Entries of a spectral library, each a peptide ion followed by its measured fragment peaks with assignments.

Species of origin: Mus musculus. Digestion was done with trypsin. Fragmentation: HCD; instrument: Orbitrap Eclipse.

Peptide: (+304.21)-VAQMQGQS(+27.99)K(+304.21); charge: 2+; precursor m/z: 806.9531
116.657/39
139.240/56
144.318/63
181.598/999
182.522/49
182.858/45
184.150/52
210.977/52
230.170/229
233.181/102
248.194/53
305.215/264 tag ion
376.289/233 a1
388.712/81
404.283/519 b1
436.255/68
450.742/54
451.320/150 y1
475.320/206 b2
535.325/91
566.348/58 y2
603.378/313 b3
678.461/82
694.406/70 y3
734.417/99 b4
751.429/156 y4
783.949/125
834.483/73 a5
862.475/142 b5
879.485/162 y5
919.497/78 b6
1010.521/137 y6
1047.555/73 b7
1209.623/145 y8
1334.708/60
1451.763/218
1452.764/230
1454.688/58
1455.774/174
1456.775/233
Match probability: 90%

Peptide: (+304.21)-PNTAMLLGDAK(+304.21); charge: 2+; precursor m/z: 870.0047
110.071/153
120.081/234
136.076/310
138.055/105
175.119/159
181.599/999
183.149/162
230.170/375
232.177/112
233.180/169
305.215/461 tag ion
323.225/127
340.187/90
345.691/104
376.252/285
388.288/109
451.320/562 y1
516.310/115 b2
522.357/414 y2
550.388/166
561.332/138
617.356/120 b3
637.384/124 y3
679.430/214
688.394/422 b4
690.374/169
693.356/203
694.405/239 y4
761.412/116
807.489/127 y5
818.433/426
819.435/569 b5
889.567/155
919.450/120
920.572/130 y6
932.519/225 b6
953.499/134
981.497/155
1045.605/117 b7
1051.615/117 y7
Match probability: 99%

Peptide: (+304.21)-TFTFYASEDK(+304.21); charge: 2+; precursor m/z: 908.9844
110.071/96
136.076/90 immonium Y
175.119/60
181.597/999
181.603/85
230.170/257
232.177/62
233.181/83
270.323/53
302.752/57
305.214/292 tag ion
323.226/65
325.356/52
344.716/52
378.267/69 a1
388.288/57
406.262/298 b1
411.132/54
418.299/86
451.320/330 y1
553.331/213 b2
566.346/75 y2
603.932/52
636.368/106 b3-H2O
649.771/53
654.379/219 b3
695.388/76 y3
755.440/58
773.451/128 a4
782.421/110 y4
801.447/181 b4
804.022/63
853.457/165 y5
860.015/111
924.455/79
936.513/65 a5
964.508/257 b5
1016.521/100 y6
1035.550/98 b6
1366.644/94 b9
Match probability: 99%